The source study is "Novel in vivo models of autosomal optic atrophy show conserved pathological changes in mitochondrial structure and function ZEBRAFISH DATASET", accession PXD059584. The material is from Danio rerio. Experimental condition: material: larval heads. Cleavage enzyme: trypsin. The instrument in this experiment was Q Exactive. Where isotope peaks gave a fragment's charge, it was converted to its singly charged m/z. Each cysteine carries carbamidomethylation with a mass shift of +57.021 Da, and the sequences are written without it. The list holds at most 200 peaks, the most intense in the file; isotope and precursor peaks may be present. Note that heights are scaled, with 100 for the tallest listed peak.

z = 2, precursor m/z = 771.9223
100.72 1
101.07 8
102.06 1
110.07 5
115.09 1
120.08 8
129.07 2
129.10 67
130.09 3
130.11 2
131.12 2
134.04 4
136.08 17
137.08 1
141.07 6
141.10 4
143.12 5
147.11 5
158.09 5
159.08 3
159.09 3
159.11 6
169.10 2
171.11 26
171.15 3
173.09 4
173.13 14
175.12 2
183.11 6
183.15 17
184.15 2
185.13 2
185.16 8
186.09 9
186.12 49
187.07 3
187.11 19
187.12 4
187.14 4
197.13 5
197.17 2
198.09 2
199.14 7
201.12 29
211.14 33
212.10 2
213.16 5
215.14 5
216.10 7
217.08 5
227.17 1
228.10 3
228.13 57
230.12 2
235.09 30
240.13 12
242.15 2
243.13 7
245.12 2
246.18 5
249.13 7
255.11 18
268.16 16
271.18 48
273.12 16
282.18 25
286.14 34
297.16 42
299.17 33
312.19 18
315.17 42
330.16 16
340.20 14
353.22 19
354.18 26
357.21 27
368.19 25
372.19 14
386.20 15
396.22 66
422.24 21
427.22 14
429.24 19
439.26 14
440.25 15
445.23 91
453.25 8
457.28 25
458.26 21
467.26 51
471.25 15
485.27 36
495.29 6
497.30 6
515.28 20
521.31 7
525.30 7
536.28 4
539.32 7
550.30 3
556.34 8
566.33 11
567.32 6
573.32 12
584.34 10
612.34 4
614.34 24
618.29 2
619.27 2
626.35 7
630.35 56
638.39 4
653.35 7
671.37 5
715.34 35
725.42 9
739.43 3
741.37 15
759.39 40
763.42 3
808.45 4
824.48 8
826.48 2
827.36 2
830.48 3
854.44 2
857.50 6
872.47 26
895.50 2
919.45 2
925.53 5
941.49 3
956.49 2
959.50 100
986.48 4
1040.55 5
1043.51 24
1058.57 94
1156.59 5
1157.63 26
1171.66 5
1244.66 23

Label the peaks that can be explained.
134.04: y1
235.09: y2
445.23: y4
573.32: y5
630.35: y6
759.39: y7
872.47: y8
959.50: y9
1058.57: y10
1244.66: y12
171.11: b2
228.13: b3
299.17: b4
386.20: b5
485.27: b6
584.34: b7
671.37: b8
217.08: y2-H2O
330.16: y3-H2O
427.22: y4-H2O
612.34: y6-H2O
741.37: y7-H2O
941.49: y9-H2O
471.25: y9-H2O++
1040.55: y10-H2O
368.19: b5-H2O
467.26: b6-H2O
566.33: b7-H2O
653.35: b8-H2O
143.12: a2
271.18: a4
457.28: a6
556.34: a7
101.07: internal-GA-CO
129.07: internal-GA
141.07: internal-AS-H2O
159.08: internal-AS
159.11: internal-SV-CO
169.10: internal-SV-H2O
171.15: internal-VV-CO
173.13: internal-SL-CO
183.11: internal-SL-H2O
183.15: internal-PL-CO
186.09: internal-GGA
186.12: internal-GK
187.07: internal-EG
187.11: internal-SV
187.14: internal-LT-CO
197.13: internal-LT-H2O
198.09: internal-GAS-H2O
199.14: internal-VV
201.12: internal-SL
211.14: internal-PL
215.14: internal-LT
216.10: internal-GAS
243.13: internal-LE
273.12: internal-GGAS
297.16: internal-EGK-H2O
312.19: internal-PLT
315.17: internal-EGK
357.21: internal-ASVV
429.24: internal-VSLE
102.06: imm E
184.15: internal-PL-CO iso1
187.12: internal-GK iso1

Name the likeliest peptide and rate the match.
1) LGGASVVSLEGKPLTD: 0.99

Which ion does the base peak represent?
mz=959.50; ion=y9; description=the last 9 residues (SLEGKPLTD), charge 1+

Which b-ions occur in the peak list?
b2, b3, b4, b5, b6, b7 and b8.